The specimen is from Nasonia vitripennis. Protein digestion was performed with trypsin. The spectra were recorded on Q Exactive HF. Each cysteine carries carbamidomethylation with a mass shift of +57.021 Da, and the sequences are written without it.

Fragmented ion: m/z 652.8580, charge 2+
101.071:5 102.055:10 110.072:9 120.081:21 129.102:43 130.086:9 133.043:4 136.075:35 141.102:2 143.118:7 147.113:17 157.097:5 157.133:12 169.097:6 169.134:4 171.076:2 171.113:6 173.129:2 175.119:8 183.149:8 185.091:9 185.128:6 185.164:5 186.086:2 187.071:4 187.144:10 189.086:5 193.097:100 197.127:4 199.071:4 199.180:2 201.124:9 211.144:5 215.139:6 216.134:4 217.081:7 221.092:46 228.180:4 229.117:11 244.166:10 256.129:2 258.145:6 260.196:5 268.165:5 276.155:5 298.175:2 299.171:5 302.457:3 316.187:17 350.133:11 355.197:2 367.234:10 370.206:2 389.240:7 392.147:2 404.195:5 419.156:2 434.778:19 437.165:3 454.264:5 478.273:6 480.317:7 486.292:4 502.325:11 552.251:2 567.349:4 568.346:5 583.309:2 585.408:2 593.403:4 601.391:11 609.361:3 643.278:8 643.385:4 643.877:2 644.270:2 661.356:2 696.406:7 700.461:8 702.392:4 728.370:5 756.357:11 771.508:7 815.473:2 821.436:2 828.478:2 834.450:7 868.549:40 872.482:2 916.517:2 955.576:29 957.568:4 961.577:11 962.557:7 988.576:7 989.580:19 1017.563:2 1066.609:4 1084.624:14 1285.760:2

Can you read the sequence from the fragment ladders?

The precursor's neutral mass is 1303.701 Da, given m/z 652.8580 and charge 2+.

Series: y; read from: C-terminus; start: water plus a proton (19.018):
y1 147.113: +128.095 = K
y2 276.155: +129.042 = E
y3 389.240: +113.085 = L/I
y4 502.325: +113.085 = L/I
y5 601.391: +99.066 = V
y6 700.461: +99.070 = V
y8 868.549: +168.088 = a mass that would fit A + P
y9 955.576: +87.027 = S
y10 1084.624: +129.048 = E
Step from the final y ion to the whole peptide (MH+): 220.08 = a mass that would fit G + Y

b series (read from the N-terminus; start 1.007, a proton):
b2 221.092: +220.085 = a mass that would fit G + Y
b3 350.133: +129.041 = E
b4 437.165: +87.032 = S

These steps get as far as <220.085>ES<168.088>VVLLEK, leaving the gaps open. L = Leu or Ile.

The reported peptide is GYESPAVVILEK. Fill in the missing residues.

GY accounts for the 220.085 gap (calc. 220.085).
PA accounts for the 168.088 gap (calc. 168.090).
Total: 1303.702 Da calculated, 1303.701 Da from the precursor.

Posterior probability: 99%
Fragment annotation:
* 147.113 = y1 +K
* 276.155 = y2 +E
* 389.240 = y3 +L
* 502.325 = y4 +I
* 601.391 = y5 +V
* 700.461 = y6 +V
* 868.549 = y8 +PA
* 434.778 = y8 2+
* 955.576 = y9 +S
* 1084.624 = y10 +E
* 221.092 = b2 +GY
* 350.133 = b3 +E
* 437.165 = b4 +S
* 129.102 = y1-H2O
* 130.086 = y1-NH3
* 258.145 = y2-H2O
* 1066.609 = y10-H2O
* 419.156 = b4-H2O
* 193.097 = a2
* 141.102 = internal-PA-CO
* 143.118 = internal-AV-CO
* 157.097 = internal-SP-CO
* 169.097 = internal-PA
* 171.113 = internal-AV
* 185.091 = internal-SP
* 189.086 = internal-ES-CO
* 199.071 = internal-ES-H2O
* 217.081 = internal-ES
* 256.129 = internal-SPA
* 268.165 = internal-PAV
* 355.197 = internal-SPAV
* 367.234 = internal-PAVV
* 480.317 = internal-PAVVI
* 593.403 = internal-PAVVIL
* 102.055 = immonium E
* 136.075 = immonium Y